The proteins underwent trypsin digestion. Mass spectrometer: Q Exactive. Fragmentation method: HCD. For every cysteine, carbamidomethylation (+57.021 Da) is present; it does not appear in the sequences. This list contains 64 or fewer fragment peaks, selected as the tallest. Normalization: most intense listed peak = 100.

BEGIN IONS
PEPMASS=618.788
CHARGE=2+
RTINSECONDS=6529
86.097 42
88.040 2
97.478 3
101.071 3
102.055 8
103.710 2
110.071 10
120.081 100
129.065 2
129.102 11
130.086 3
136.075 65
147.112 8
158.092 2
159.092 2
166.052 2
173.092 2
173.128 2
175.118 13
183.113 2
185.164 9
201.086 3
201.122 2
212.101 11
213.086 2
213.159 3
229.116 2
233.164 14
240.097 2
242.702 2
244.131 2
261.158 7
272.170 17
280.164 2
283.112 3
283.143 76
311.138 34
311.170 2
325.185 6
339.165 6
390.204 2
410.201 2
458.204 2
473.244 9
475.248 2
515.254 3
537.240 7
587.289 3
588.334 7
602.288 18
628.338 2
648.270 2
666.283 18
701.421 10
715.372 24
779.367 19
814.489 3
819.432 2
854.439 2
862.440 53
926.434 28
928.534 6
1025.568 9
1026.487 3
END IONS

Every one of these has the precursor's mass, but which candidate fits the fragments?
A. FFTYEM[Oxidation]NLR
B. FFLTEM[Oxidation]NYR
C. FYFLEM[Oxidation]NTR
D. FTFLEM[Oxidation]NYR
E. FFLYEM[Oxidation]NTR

FYFLEM[Oxidation]NTR, candidate C. Counting the matched b and y ions gives 1 for A, 1 for B, 8 for C, 1 for D and 4 for E.

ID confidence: almost certain
Fragment assignments: 120.081 is immonium F, 283.143 is a2+, 136.075 is immonium Y, 862.440 is y7-CH4SO+, 86.097 is immonium L/I, 311.138 is b2+, 926.434 is y7+, 715.372 is y6-CH4SO+, 779.367 is y6+, 666.283 is y5+, 602.288 is y5-CH4SO+, 233.164 is int(FL-CO), 175.118 is y1+, 473.244 is y4-CH4SO+, 102.055 is immonium E, 537.240 is y4+, 261.158 is int(FL), 458.204 is b3+, 390.204 is y3+, 648.270 is y5-H2O+, 158.092 is y1-NH3+